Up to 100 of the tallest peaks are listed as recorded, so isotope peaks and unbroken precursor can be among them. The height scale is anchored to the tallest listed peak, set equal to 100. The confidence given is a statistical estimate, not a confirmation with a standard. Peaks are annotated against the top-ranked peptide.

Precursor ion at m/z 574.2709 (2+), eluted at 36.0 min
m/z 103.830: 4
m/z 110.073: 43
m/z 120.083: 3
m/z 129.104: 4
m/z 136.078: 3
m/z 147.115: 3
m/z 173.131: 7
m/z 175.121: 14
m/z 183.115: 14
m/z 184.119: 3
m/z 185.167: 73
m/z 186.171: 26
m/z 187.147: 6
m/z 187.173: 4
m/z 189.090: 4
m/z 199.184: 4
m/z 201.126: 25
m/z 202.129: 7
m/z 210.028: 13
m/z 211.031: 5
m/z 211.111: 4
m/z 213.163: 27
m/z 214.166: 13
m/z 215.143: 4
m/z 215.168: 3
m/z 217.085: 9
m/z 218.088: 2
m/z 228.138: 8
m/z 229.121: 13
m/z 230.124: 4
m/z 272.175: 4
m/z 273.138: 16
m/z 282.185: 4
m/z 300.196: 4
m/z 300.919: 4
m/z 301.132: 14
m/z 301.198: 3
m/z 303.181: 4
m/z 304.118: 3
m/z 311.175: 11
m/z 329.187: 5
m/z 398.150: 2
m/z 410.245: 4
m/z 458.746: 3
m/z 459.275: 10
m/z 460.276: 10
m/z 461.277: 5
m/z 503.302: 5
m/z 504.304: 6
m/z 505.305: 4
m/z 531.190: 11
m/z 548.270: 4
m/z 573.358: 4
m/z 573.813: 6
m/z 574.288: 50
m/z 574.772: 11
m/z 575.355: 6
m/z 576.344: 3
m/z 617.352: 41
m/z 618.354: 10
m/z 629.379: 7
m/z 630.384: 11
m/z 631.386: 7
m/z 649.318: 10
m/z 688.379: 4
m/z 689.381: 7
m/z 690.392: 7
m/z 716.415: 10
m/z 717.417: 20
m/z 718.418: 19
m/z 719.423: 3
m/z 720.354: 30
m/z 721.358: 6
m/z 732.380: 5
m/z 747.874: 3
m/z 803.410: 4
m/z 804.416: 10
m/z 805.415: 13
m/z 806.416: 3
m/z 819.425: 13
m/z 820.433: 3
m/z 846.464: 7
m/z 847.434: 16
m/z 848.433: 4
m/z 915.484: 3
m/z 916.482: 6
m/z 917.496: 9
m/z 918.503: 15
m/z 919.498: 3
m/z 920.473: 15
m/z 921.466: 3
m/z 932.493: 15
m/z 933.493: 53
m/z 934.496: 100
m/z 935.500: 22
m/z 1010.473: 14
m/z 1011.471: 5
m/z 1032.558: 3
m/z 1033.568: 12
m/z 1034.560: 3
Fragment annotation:
| m/z | ion |
|---|---|
| 110.073 | Imm-H |
| 136.078 | Imm-Y |
| 175.121 | y(1) |
| 273.138 | a(2) |
| 301.132 | b(2) |
| 398.150 | b(3)-H2O |
| 531.190 | b(4) |
| 617.352 | y(5) |
| 618.354 | y(5) isotope |
| 732.380 | y(6) |
| 1010.473 | y(8) |
| 1011.471 | y(8) isotope |
Putative peptide: HYDDPMTIR, 99%
Chemical formula: C49H74N14O16S
Precursor error: +12.6 ppm
Explained intensity: 16%
Bond coverage: 5 of 8
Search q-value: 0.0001
Observed mass: 1146.527 Da
Residues the ladder does not order: P5-I8
Probably mixed in: GAVTVATNMAGR (2+), giving b(3) 228.138, y(3) 303.181, b(4) 329.187, y(5) 548.270, y(6) 649.318, y(7) 720.354, y(8) 819.425, y(9) 920.473

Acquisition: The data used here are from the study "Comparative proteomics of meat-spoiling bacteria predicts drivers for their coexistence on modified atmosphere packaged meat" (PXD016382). Enzymatic digestion was performed using trypsin. Peptides were fragmented with HCD and the spectra were recorded on Q Exactive HF-X.